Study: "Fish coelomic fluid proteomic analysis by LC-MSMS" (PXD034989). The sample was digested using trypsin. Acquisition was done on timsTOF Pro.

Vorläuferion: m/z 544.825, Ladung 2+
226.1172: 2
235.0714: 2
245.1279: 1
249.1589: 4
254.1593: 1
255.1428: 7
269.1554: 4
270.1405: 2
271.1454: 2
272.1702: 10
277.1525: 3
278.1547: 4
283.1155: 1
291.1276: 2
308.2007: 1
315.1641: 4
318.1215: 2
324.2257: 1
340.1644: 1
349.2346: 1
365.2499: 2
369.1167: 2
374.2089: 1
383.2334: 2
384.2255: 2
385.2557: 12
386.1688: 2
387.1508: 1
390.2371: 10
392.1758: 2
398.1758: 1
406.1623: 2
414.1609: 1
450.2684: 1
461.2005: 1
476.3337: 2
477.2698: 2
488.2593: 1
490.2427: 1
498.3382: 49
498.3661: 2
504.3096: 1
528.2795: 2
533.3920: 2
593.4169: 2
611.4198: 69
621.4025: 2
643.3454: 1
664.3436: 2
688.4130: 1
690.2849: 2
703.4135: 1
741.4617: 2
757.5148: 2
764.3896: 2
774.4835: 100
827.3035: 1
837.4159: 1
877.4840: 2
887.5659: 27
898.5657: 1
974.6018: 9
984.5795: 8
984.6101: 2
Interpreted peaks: 249.1589 [int LY-CO]; 254.1593 [y2-H2O]; 255.1428 [y2-NH3]; 272.1702 [y2]; 277.1525 [int LY]; 315.1641 [b3]; 324.2257 [int LIP]; 385.2557 [y3]; 390.2371 [int LYI]; 461.2005 [b4-NH3]; 477.2698 [int SLYI]; 498.3382 [y4]; 611.4198 [y5]; 774.4835 [y6]; 887.5659 [y7]; 974.6018 [y8]
Likeliest peptide: NSLYILIPR, probability 99%
Modified residues: none | Measured neutral mass: 1087.635 Da | Order taken from the database: P8-R9